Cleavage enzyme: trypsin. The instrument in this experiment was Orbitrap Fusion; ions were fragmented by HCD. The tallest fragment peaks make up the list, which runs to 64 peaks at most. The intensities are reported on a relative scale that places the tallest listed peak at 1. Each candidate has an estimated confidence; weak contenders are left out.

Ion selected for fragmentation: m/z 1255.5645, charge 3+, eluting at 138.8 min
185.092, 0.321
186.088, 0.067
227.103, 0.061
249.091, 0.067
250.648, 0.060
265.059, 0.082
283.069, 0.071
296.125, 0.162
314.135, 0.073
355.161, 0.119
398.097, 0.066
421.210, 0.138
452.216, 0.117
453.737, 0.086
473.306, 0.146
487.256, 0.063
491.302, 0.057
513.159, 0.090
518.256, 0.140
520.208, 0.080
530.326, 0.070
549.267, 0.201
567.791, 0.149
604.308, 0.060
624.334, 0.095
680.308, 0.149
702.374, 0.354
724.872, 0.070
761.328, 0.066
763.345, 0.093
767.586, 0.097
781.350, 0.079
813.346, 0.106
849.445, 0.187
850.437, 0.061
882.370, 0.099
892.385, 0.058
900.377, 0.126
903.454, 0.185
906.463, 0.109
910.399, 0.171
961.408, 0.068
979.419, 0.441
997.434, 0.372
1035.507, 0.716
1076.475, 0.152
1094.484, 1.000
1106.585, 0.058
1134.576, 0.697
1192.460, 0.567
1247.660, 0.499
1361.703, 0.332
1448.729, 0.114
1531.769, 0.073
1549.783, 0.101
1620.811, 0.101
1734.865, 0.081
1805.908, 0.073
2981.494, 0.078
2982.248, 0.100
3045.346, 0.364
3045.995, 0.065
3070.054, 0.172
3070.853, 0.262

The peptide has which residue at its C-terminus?
It is proline (P).

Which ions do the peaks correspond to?
y2 +S[+79.9663]P 283.069
y4 +TE 513.159
y10 1192.460
b2 +[+304.2071]-PA 473.306
b3 +G 530.326
b5 +GD 702.374
b6 +F 849.445
b7 +G 906.463
b8 +E 1035.507
b9 +V 1134.576
b10 +L 1247.660
b11 +N 1361.703
b12 +S 1448.729
b13 +T 1549.783
b14 +A 1620.811
b15 +N 1734.865
b16 +A 1805.908
y2-H3PO4 185.092
y2-H2O 265.059
y3-H3PO4 314.135
y8-H3PO4 900.377
y9-H3PO4 997.434
y10-H3PO4 1094.484
b13-H2O 1531.769
a9 1106.585
AN internal 186.088
EP internal 227.103
TM[+15.9949] internal 249.091
PEQ internal 355.161
TES[+79.9663] internal 398.097
EPPP internal 421.210
PPEQ internal 452.216
PPPEQ internal 549.267
PPPEQM internal 680.308

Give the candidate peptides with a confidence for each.
[+304.2071]-PAGGDFGEVLNSTANATSTM[+15.9949]TTEPPPEQMTES[+79.9663]P
Probability correct: 98%

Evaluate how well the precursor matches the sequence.
The m/z should be 1255.5554 in theory, so the error is +7.3 ppm.

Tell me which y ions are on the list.
y2, y4 and y10.

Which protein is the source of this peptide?
Tumor protein D52 (Tpd52, Q62393), residues 192 to 224.